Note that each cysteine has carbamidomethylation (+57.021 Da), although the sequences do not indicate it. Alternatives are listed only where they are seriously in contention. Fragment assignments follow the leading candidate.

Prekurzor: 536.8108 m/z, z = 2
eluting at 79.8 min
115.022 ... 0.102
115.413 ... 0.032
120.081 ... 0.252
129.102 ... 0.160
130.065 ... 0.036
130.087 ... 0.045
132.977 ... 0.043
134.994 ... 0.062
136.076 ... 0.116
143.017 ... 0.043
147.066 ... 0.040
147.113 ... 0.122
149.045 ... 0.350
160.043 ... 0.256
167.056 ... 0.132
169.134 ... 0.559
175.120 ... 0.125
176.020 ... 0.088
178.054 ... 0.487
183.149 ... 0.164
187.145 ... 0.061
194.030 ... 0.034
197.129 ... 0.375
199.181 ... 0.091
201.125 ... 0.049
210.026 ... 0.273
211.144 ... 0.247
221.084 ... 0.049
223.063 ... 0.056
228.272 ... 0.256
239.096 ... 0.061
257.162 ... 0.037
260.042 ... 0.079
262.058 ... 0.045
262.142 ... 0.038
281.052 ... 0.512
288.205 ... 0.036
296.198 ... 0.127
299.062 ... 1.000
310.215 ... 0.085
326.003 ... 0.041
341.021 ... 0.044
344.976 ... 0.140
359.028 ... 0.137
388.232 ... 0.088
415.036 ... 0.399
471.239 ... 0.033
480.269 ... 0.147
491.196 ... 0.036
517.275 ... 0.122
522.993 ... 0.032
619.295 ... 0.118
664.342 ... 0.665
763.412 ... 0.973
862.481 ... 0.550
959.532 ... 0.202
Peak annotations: y1 175.120, y3 388.232, y4 517.275, y5 664.342, y6 763.412, y7 862.481, y8 959.532, y8²⁺ 480.269, b2 211.144, b3 310.215, y2-NH3 257.162, a2 183.149, int. PVV 296.198, imm F 120.081
Best match: LPVVFENVR
How sure: secure
Elemental formula: C50H81N13O13
Theoretical neutral mass: 1071.6077 Da
Matched intensity: 36%
Neutral mass: 1071.607 Da

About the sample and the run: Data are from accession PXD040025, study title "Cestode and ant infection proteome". Source species: Temnothorax nylanderi. Peptides were produced with trypsin as the protease. Instrument = Q Exactive HF; fragmentation = HCD.